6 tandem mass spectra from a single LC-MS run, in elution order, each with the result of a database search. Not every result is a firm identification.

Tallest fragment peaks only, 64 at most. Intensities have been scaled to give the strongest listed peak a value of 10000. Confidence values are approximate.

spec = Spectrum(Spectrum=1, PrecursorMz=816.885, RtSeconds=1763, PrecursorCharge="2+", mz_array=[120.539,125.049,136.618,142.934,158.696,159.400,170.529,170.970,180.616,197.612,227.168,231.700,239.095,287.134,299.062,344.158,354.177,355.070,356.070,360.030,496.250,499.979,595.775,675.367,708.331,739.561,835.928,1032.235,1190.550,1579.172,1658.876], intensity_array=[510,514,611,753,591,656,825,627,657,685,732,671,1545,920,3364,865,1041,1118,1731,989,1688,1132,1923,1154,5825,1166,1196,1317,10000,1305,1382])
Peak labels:
- 496.250: y4
- 708.331: y6
- 1190.550: y12
- 595.775: y12 2+
- 354.177: b4-H2O
- 287.134: internal-SQA
- 344.158: internal-GSQA
Putative peptide: VGSQAPAGAADPDYASR (0.60)

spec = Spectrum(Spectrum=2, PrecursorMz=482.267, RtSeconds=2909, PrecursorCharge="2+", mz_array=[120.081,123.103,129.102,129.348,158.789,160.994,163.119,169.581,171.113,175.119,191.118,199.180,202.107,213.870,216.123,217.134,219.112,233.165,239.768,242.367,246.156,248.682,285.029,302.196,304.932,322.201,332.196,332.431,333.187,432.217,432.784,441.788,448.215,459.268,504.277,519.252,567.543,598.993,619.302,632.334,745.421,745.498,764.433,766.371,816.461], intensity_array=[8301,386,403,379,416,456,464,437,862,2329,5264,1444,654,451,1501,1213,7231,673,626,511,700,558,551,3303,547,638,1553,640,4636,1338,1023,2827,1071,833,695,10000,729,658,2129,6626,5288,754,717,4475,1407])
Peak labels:
- 175.119: y1
- 246.156: y2
- 333.187: y3
- 448.215: y4
- 519.252: y5
- 632.334: y6
- 745.421: y7
- 816.461: y8
- 219.112: b2
- 332.196: b3
- 191.118: a2
- 120.081: F immonium
Putative peptide: FALIADSAR (0.99)
Modifications: none; Molecular formula: C43H70N12O13; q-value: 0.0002; From protein: Folate-binding protein YgfZ (THSYN_06435, A0A2K8U506)

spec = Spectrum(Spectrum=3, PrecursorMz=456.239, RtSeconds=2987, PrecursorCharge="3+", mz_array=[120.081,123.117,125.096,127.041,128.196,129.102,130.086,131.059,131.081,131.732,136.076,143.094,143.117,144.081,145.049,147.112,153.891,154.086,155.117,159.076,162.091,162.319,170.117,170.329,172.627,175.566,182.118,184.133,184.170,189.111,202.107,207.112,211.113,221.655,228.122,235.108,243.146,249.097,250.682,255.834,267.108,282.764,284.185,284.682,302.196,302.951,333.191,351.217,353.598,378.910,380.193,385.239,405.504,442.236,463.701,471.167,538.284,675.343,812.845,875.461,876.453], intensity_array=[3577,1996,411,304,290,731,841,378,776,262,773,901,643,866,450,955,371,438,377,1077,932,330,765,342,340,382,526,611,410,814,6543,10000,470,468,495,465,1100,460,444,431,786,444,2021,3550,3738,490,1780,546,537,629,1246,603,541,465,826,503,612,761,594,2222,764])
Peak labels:
- 147.112: y1
- 538.284: y4
- 675.343: y5
- 875.461: y7
- 235.108: b2
- 129.102: y1-H2O
- 130.086: y1-NH3
- 207.112: a2
- 120.081: F immonium
- 136.076: Y immonium
Putative peptide: SFSAVTVHDYLK (0.90)
Modifications: none; Molecular formula: C63H95N15O19; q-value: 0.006; From protein: Histidinol dehydrogenase (THSYN_12320, A0A2K8UGN8)

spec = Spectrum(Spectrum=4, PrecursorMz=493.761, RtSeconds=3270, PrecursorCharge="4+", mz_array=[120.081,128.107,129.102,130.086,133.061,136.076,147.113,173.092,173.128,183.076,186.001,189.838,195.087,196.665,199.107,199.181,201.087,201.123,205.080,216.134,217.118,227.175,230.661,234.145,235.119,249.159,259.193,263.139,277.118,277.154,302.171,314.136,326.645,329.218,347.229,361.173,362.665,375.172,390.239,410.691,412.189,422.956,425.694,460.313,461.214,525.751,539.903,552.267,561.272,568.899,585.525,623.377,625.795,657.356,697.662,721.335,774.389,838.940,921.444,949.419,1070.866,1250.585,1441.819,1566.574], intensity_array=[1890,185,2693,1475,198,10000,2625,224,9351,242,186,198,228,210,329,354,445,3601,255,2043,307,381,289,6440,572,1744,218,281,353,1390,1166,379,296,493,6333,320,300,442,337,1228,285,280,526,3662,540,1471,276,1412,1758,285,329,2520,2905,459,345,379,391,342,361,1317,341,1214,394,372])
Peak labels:
- 147.113: y1
- 234.145: y2
- 347.229: y3
- 460.313: y4
- 230.661: y4 2+
- 623.377: y5
- 201.123: b2
- 302.171: b3
- 774.389: b7
- 525.751: b9 2+
- 561.272: b10 2+
- 1250.585: b11
- 625.795: b11 2+
- 129.102: y1-H2O
- 130.086: y1-NH3
- 216.134: y2-H2O
- 217.118: y2-NH3
- 329.218: y3-H2O
- 552.267: b10-H2O 2+
- 173.128: a2
- 173.092: internal-EA-CO
- 183.076: internal-EA-H2O
- 199.107: internal-TP
- 199.181: internal-IL-CO
- 201.087: internal-EA
- 227.175: internal-IL
- 235.119: internal-PH
- 249.159: internal-YI-CO
- 263.139: internal-VY
- 277.118: internal-FE
- 277.154: internal-YI
- 390.239: internal-YIL
- 120.081: F immonium
- 136.076: Y immonium
Putative peptide: SITPHTHFEAEVYILSK (0.99)
Modifications: none; Molecular formula: C91H138N22O27; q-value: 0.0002; From protein: Elongation factor Tu (tuf, A0A2K8UDK2)

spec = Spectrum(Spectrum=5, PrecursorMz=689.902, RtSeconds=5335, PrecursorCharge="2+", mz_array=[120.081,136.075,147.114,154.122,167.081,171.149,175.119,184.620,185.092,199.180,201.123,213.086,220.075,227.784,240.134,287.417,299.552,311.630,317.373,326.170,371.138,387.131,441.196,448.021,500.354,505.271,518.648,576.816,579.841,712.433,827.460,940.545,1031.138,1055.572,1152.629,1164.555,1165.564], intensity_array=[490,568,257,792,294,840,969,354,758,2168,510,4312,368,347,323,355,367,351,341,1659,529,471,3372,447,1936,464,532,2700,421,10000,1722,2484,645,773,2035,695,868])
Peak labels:
- 175.119: y1
- 500.354: y4
- 712.433: y6
- 827.460: y7
- 940.545: y8
- 1055.572: y9
- 1152.629: y10
- 576.816: y10 2+
- 199.180: a2
- 185.092: internal-PD-CO
- 213.086: internal-PD
- 326.170: internal-LPD
- 441.196: internal-PDLD
Putative peptide: LLPDLDPDLIVR (0.99)
Modifications: none; Molecular formula: C63H107N15O19; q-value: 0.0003; From protein: Putative restriction endonuclease domain-containing protein (THSYN_08515, A0A2K8U5W8)

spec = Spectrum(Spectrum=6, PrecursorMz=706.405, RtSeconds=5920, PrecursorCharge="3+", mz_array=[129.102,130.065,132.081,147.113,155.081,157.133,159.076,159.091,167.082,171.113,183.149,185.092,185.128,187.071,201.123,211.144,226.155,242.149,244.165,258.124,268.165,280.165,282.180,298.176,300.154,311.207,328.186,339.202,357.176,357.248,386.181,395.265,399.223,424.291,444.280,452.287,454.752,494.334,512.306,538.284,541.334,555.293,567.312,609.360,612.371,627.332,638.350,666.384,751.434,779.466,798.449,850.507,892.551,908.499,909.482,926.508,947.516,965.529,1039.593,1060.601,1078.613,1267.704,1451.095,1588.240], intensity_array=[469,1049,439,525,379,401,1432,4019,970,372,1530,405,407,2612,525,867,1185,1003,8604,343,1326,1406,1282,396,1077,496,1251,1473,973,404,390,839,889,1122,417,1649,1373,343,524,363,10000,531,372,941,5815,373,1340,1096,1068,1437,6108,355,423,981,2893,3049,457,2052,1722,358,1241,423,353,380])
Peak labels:
- 147.113: y1
- 244.165: y2
- 357.248: y3
- 444.280: y4
- 541.334: y5
- 612.371: y6
- 798.449: y7
- 926.508: y8
- 1039.593: y9
- 1267.704: y11
- 187.071: b2
- 300.154: b3
- 357.176: b4
- 567.312: b6
- 638.350: b7
- 751.434: b8
- 850.507: b9
- 965.529: b10
- 1078.613: b11
- 129.102: y1-H2O
- 226.155: y2-H2O
- 298.176: y6-NH3 2+
- 908.499: y8-H2O
- 909.482: y8-NH3
- 454.752: y8-H2O 2+
- 947.516: b10-H2O
- 1060.601: b11-H2O
- 159.076: a2
- 155.081: internal-GP
- 157.133: internal-IA-CO
- 167.082: internal-PS-H2O
- 171.113: internal-IG
- 183.149: internal-PI-CO
- 185.092: internal-PS
- 185.128: internal-IA
- 201.123: internal-SL
- 211.144: internal-PI
- 242.149: internal-IQ
- 258.124: internal-WA
- 268.165: internal-IGP
- 282.180: internal-PIA
- 328.186: internal-IVD
- 339.202: internal-GPIA
- 386.181: internal-QWA
- 395.265: internal-PIAI
- 399.223: internal-AIVD
- 494.334: internal-PIAIV
- 609.360: internal-PIAIVD
- 159.091: W immonium
Putative peptide: GEIGPIAIVDIIQWAPSLPK (0.99)
Modifications: none; Molecular formula: C100H161N23O27; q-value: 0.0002; From protein: Acetyl-coenzyme A synthetase (acsA, A0A2K8UFN0)

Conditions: The sample derives from Candidatus Thiodictyon syntrophicum str. Cad16. The sample: strain: Cad16T; genome: GCA_002813775.1; material: cells from in situ dialysis bag culture; medium: autotrophic Pfennig's medium II; setting: Lake Cadagno chemocline, in situ. The enzyme used for digestion was trypsin. Spectra from Q Exactive, fragmentation method HCD.